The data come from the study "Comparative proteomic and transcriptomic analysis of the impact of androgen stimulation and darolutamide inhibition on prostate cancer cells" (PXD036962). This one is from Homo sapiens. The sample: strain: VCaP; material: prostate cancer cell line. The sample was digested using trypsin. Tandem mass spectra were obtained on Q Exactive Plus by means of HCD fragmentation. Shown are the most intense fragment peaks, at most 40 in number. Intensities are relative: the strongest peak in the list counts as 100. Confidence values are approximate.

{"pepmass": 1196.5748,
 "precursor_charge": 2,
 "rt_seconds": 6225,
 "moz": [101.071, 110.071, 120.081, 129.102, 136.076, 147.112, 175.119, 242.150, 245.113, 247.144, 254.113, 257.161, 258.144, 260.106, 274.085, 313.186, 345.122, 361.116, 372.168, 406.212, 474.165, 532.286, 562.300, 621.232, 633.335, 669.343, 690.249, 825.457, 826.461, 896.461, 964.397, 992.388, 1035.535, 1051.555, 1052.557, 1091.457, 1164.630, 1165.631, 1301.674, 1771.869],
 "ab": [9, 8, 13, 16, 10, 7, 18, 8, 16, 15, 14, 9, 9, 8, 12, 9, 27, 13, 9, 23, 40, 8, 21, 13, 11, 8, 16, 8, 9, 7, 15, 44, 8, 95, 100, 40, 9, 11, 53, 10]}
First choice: (+42.01)-AC(+57.02)AEFSFHVPSLEELAGVMQK
Confidence in the match: 99%
Modifications: acetylation on the N-terminus and carbamidomethylation on C2
Theoretical neutral mass: 2391.1239 Da
Error: +4.7 ppm
Matched intensity: 56%
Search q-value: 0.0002
Taxon: Homo sapiens
Precursor neutral mass: 2391.135 Da
Order not fixed by the main ion series: A1-C2, S6-H8, P10-L15, G17-V18, M19-Q20
Peaks accounted for:
mz,ion
101.071,immonium Q
110.071,immonium H
120.081,immonium F
129.102,y1-H2O
147.112,y1
242.150,int(LAG)
257.161,y2-H2O
258.144,y2-NH3
260.106,int(MQ)
274.085,b2
345.122,b3
361.116,int(C(+57.02)AE)
372.168,int(SFH)
406.212,y3
474.165,b4
562.300,y5
621.232,b5
633.335,y6
669.343,int(PSLEEL)
690.249,b6-H2O
964.397,a8
992.388,b8
1091.457,b9
1301.674,y12